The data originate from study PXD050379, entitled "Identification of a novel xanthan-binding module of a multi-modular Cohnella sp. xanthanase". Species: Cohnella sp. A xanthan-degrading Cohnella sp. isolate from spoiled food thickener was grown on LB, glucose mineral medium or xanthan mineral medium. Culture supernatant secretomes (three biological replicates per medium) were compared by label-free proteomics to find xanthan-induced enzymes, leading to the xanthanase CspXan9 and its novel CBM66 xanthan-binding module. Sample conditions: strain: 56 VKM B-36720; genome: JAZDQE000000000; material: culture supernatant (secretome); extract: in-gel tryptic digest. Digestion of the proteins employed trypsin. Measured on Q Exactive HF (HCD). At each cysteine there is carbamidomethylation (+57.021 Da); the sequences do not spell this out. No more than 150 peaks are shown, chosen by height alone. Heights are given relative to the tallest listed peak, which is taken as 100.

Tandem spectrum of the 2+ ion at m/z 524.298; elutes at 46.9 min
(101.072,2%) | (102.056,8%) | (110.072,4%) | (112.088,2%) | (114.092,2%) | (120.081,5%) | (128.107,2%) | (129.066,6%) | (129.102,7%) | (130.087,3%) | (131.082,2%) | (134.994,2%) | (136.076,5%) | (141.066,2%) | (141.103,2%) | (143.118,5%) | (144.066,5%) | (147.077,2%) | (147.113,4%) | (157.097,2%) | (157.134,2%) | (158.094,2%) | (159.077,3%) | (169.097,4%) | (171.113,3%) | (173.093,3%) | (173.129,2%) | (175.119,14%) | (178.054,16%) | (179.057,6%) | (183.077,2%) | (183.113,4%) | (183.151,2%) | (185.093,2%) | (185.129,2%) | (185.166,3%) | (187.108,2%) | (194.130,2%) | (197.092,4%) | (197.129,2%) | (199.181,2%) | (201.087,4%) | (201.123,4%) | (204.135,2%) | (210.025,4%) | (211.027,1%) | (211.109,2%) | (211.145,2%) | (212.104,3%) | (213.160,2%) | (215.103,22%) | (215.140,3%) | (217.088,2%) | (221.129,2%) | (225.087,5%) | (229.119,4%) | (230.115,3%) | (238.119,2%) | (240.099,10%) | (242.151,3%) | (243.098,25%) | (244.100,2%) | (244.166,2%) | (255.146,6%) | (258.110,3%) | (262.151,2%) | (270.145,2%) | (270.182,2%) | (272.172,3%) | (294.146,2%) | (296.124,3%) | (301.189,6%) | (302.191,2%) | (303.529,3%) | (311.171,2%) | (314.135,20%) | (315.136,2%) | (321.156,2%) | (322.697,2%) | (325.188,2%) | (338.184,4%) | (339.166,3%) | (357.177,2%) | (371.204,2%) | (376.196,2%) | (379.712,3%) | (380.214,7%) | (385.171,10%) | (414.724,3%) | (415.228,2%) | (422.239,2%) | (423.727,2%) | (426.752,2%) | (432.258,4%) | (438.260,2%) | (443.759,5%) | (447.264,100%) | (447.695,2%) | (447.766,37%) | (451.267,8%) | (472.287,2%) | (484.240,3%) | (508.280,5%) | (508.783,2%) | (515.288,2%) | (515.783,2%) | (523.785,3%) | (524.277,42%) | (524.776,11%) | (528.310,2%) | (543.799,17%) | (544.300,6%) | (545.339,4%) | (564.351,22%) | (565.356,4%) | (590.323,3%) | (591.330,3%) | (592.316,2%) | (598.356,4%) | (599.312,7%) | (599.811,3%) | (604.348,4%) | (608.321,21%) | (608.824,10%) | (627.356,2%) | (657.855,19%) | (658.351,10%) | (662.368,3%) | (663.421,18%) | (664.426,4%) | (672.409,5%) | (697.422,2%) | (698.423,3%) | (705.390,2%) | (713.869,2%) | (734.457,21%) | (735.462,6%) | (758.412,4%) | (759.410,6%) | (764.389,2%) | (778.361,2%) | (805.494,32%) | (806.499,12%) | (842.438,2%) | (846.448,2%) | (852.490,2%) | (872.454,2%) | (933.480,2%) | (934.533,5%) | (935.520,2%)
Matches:
1. [Acetyl]-AEAAVIIYR (fair)
2. [Acetyl]-AEAAVLLYR (speculative)
Neutral mass: 1046.581 Da
Identified fragments for the first candidate:
y1 175.119
y2 338.184
y3 451.267
y4 564.351
y5 663.421
y6 734.457
y7 805.494
y8 934.533
b2 243.098
b3 314.135
b4 385.171
b5 484.240
y1-NH3 158.094
y2-NH3 321.156
b2-H2O 225.087
b3-H2O 296.124
a2 215.103
a4 357.177
p-H2O²⁺ 515.288
p-NH3²⁺ 515.783
AAV internal 242.151
imm. E 102.056
imm. R-NH3 112.088
imm. Y 136.076
b2 M+1 244.100
b3 M+1 315.136
y4 M+1 565.356
y5 M+1 664.426
y6 M+1 735.462
y7 M+1 806.499